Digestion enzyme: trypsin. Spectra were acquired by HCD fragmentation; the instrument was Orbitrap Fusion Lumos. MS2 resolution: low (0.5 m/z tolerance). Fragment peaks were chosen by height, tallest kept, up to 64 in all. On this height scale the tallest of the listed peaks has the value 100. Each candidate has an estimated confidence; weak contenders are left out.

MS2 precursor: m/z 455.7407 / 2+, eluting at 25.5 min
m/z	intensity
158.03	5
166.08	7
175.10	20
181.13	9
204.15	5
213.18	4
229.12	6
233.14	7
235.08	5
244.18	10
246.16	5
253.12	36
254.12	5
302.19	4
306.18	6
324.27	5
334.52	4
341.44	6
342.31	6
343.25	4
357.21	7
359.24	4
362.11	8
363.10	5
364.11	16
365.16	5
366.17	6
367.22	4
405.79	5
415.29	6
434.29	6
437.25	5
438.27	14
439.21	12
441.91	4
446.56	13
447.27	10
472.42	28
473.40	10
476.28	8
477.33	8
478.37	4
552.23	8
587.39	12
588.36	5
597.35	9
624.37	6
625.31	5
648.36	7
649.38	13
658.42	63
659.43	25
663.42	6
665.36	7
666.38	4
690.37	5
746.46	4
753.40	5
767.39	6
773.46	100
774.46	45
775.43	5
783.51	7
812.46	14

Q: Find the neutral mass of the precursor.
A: The neutral mass is 909.467 Da, from (m/z − 1.00728) × 2.

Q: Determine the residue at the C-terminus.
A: Arginine, i.e. R.

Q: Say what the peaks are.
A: y1 at 175.10, y2 at 246.16, y3 at 359.24, y4 at 472.42, y5 at 587.39, y6 at 658.42, y7 at 773.46, b2 at 253.12, b4 at 439.21, b5 at 552.23, b6 at 665.36, y2-NH3 at 229.12, y3-NH3 at 342.31, b2-H2O at 235.08, b3-H2O at 306.18, y4 M+1 at 473.40, y5 M+1 at 588.36, y6 M+1 at 659.43, y7 M+1 at 774.46

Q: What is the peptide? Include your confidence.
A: HDADLLAR [high]

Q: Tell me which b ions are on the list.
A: b2, b4, b5 and b6.

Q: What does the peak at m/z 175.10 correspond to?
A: Assignment for m/z 175.10: y1, i.e. the last residue (R), charge 1+.

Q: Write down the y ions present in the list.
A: y1, y2, y3, y4, y5, y6 and y7.

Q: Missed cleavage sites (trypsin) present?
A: No missed sites.